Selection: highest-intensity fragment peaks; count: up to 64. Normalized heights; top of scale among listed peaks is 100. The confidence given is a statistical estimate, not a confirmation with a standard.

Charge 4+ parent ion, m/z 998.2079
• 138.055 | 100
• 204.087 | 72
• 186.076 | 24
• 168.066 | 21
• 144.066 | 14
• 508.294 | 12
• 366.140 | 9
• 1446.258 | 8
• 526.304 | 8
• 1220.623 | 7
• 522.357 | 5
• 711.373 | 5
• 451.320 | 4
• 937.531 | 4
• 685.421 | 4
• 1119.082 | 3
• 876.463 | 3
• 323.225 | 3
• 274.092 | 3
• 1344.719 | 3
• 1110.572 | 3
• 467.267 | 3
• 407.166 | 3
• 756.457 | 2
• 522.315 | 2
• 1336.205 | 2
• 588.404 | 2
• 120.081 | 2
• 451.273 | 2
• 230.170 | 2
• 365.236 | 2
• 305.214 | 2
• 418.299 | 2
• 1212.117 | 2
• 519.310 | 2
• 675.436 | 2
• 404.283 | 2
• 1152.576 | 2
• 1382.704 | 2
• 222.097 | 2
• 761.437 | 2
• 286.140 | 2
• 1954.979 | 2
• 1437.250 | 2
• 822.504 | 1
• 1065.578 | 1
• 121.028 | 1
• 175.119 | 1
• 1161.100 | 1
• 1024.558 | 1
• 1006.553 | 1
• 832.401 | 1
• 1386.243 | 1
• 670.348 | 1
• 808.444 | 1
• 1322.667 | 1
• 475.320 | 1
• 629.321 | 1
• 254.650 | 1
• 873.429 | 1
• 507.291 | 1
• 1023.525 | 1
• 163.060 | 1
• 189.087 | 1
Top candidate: (+304.21)-VDLEDFENNTAYAK(+304.21) plus an N-glycan near 1753 Da; its composition is open [highly likely, 90%]
Neutral mass: 3988.802 Da
Assignments:
m/z 120.081: immonium F
m/z 138.055: HexNAc fragment oxonium
m/z 144.066: HexNAc fragment oxonium
m/z 168.066: HexNAc-2H2O oxonium
m/z 186.076: HexNAc-H2O oxonium
m/z 204.087: HexNAc oxonium
m/z 305.214: tag ion
m/z 366.140: HexHexNAc oxonium
m/z 404.283: b1
m/z 451.320: y1
m/z 519.310: b2
m/z 522.357: y2
m/z 685.421: y3
m/z 756.457: y4
m/z 761.437: b4
m/z 876.463: b5
m/z 1023.525: b6
m/z 1119.082: Y0++
m/z 1152.576: b7
m/z 1220.623: Y1++

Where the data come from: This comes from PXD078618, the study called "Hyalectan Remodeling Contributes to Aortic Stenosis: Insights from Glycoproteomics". Sample organism: Homo sapiens. Experimental condition: material: aortic valve leaflet; extract: guanidine HCl extract, glycopeptide enriched (HILIC-Z); multiplexed groups: control valve, noncalcified and calcified regions of diseased valve, pooled reference. The peptides result from digestion with trypsin. Measured on Orbitrap Ascend (HCD).